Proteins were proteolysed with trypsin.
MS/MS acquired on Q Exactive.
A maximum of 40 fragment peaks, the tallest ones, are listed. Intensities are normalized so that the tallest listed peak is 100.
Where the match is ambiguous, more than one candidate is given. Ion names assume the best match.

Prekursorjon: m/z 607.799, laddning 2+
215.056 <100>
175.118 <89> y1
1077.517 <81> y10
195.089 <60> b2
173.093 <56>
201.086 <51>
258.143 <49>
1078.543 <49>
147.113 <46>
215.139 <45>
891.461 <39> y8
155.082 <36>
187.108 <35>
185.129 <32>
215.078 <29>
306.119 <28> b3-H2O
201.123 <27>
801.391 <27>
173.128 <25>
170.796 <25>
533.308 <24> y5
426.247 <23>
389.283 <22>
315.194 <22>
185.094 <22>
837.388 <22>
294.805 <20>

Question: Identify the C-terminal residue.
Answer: R (arginine).

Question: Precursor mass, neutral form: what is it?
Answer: 1213.583 Da, which is the difference m/z − 1.00728 multiplied by 2.

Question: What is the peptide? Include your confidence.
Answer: HGETAWSTLGR
Match probability: 99%
Other candidates: none